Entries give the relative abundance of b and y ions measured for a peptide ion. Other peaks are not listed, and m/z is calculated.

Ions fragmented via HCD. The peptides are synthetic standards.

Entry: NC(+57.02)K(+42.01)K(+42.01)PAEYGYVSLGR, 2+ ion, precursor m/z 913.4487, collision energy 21
232.14; 5.00 <y2+> | 275.08; 4.00 <b2+> | 432.26; 11.00 <y4+> | 445.19; 18.99 <b3+> | 531.32; 4.00 <y5+> | 615.29; 54.00 <b4+>
751.41; 7.00 <y7+> | 776.41; 10.00 <y13++> | 783.38; 3.00 <b6+> | 856.43; 7.00 <y14++> | 912.42; 5.00 <b7+> | 914.47; 10.00 <y8+>
1043.52; 5.00 <y9+> | 1075.49; 4.00 <b8+> | 1211.61; 100.00 <y11+> | 1295.57; 1.00 <b10+> | 1381.71; 14.00 <y12+> | 1394.64; 5.00 <b11+>
1481.67; 1.00 <b12+> | 1551.82; 4.00 <y13+>

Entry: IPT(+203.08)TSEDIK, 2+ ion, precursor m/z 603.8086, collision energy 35
147.11; 41.99 <y1+> | 211.14; 25.00 <b2+> | 260.20; 100.00 <y2+> | 375.22; 28.00 <y3+> | 504.27; 20.00 <y4+> | 591.30; 38.99 <y5+>
692.35; 60.01 <y6+> | 1093.53; 3.00 <y8+>

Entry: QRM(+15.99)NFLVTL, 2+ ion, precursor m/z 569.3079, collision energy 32
132.10; 23.00 <y1+> | 233.15; 100.00 <y2+> | 273.63; 4.00 <b4++> | 332.22; 3.00 <y3+> | 347.16; 43.99 <b5++> | 403.70; 10.00 <b6++>
453.24; 3.00 <b7++> | 503.76; 8.00 <b8++> | 546.25; 14.00 <b4+> | 693.31; 52.00 <b5+> | 806.40; 89.01 <b6+> | 905.47; 75.98 <b7+>
1006.51; 7.00 <b8+>

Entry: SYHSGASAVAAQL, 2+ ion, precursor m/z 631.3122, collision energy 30
132.10; 10.00 <y1+> | 260.16; 47.00 <y2+> | 331.20; 13.00 <y3+> | 381.16; 17.00 <b8++> | 388.16; 11.00 <b3+> | 402.23; 7.00 <y4+>
430.70; 49.00 <b9++> | 466.22; 56.01 <b10++> | 475.19; 9.00 <b4+> | 501.30; 3.00 <y5+> | 501.74; 15.00 <b11++> | 532.22; 3.00 <b5+>
603.25; 15.00 <b6+> | 690.28; 14.00 <b7+> | 761.32; 60.99 <b8+> | 860.39; 100.00 <b9+> | 931.43; 81.98 <b10+> | 1002.46; 50.98 <b11+>
1130.52; 6.00 <b12+>

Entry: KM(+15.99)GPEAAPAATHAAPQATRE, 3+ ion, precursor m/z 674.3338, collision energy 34
148.06; 1.00 <y1+> | 276.14; 16.00 <b2+> | 304.16; 3.00 <y2+> | 333.16; 2.00 <b3+> | 351.18; 8.00 <y6++> | 399.69; 5.00 <b8++>
405.21; 4.00 <y3+> | 435.21; 5.00 <b9++> | 470.73; 3.00 <b10++> | 476.25; 6.00 <y4+> | 490.75; 29.00 <y9++> | 521.26; 3.00 <b11++>
541.27; 8.00 <y10++> | 559.25; 2.00 <b5+> | 576.79; 5.00 <y11++> | 589.78; 15.00 <b12++> | 604.30; 6.00 <y5+> | 612.31; 3.00 <y12++>
625.30; 15.00 <b13++> | 630.29; 4.00 <b6+> | 660.84; 40.99 <y13++> | 696.35; 11.00 <y14++> | 701.36; 100.00 <y6+> | 731.87; 7.00 <y15++>
772.39; 52.98 <y7+> | 796.39; 2.00 <y16++> | 843.43; 54.00 <y8+> | 844.92; 6.00 <y17++> | 869.42; 3.00 <b9+> | 873.43; 11.00 <y18++>
940.46; 5.00 <b10+> | 946.95; 3.00 <y19++> | 980.49; 15.00 <y9+> | 1041.50; 11.00 <b11+> | 1081.54; 7.00 <y10+> | 1152.58; 2.00 <y11+>

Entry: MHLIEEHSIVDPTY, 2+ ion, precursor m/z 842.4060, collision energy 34
182.08; 11.00 <y1+> | 269.11; 100.00 <b2+> | 283.13; 31.01 <y2+> | 380.18; 42.99 <y3+> | 382.19; 58.98 <b3+> | 445.71; 17.00 <b7++>
489.23; 28.00 <b8++> | 495.21; 5.00 <y4+> | 495.27; 8.00 <b4+> | 545.77; 3.00 <b9++> | 595.31; 3.00 <b10++> | 624.32; 10.00 <b5+>
652.82; 9.00 <b11++> | 753.36; 20.00 <b6+> | 890.42; 10.00 <b7+> | 931.45; 3.00 <y8+> | 977.45; 18.99 <b8+> | 1090.54; 6.00 <b9+>
1189.60; 8.00 <b10+> | 1304.63; 16.00 <b11+>

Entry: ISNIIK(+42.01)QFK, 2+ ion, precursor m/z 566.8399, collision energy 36
147.11; 10.00 <y1+> | 201.12; 21.00 <b2+> | 294.18; 18.01 <y2+> | 315.17; 43.99 <b3+> | 353.22; 2.00 <y5++> | 422.24; 29.00 <y3+>
428.25; 17.00 <b4+> | 592.35; 89.01 <y4+> | 705.43; 100.00 <y5+> | 818.51; 29.00 <y6+> | 932.56; 34.01 <y7+> | 1019.59; 52.98 <y8+>

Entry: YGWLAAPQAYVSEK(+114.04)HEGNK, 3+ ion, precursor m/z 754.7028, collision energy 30
147.11; 4.00 <y1+> | 221.09; 5.00 <b2+> | 261.16; 2.00 <y2+> | 318.18; 7.00 <y3+> | 407.17; 34.01 <b3+> | 447.22; 5.00 <y4+>
520.26; 6.00 <b4+> | 521.75; 1.00 <y8++> | 584.28; 9.00 <y5+> | 591.29; 4.00 <b5+> | 652.82; 2.00 <y10++> | 662.33; 3.00 <b6+>
688.33; 6.00 <y11++> | 752.36; 5.00 <y12++> | 800.89; 100.00 <y13++> | 826.42; 7.00 <y6+> | 836.41; 31.01 <y14++> | 871.93; 30.00 <y15++>
887.44; 2.00 <b8+> | 928.47; 17.00 <y16++> | 955.46; 5.00 <y7+> | 1021.51; 2.00 <y17++> | 1042.49; 24.00 <y8+> | 1050.02; 2.00 <y18++>
1141.56; 12.00 <y9+> | 1304.62; 9.00 <y10+> | 1375.66; 9.00 <y11+> | 1600.77; 4.00 <y13+>